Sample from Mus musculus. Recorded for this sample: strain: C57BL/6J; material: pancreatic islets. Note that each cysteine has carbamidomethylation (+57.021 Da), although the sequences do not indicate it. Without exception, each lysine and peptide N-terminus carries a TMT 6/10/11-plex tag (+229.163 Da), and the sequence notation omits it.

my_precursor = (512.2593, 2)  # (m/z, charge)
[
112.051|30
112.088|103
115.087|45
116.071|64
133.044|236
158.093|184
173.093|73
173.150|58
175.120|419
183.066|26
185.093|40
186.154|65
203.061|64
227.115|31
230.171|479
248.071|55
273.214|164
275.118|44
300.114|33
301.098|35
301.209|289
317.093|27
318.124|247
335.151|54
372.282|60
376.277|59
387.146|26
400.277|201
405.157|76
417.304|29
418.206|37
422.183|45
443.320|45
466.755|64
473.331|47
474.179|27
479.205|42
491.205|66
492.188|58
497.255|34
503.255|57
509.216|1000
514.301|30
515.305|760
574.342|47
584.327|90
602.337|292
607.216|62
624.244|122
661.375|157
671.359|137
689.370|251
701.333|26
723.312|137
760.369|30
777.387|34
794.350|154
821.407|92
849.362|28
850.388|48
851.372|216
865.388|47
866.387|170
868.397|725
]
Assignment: AVN[Deamidated]SSCR
Confidence: near certain
Monoisotopic mass: 1022.5018 Da
Share of listed intensity explained: 69%
Observed mass: 1022.504 Da
Residues whose order the peaks leave open: none
What each peak is:
112.088	R-NH3 immonium
133.044	C(cam) immonium
158.093	y1-NH3
175.120	y1
230.171	cleaved tag
248.071	int. SC
273.214	a1
301.209	b1
318.124	y2-NH3
335.151	y2
372.282	a2
400.277	b2
405.157	y3-NH3
422.183	y3
491.205	y4-H2O
492.188	y4-NH3
503.255	prec-H2O²⁺
509.216	y4
515.305	b3
574.342	a4
584.327	b4-H2O
602.337	b4
607.216	y5-NH3
624.244	y5
661.375	a5
671.359	b5-H2O
689.370	b5
723.312	y6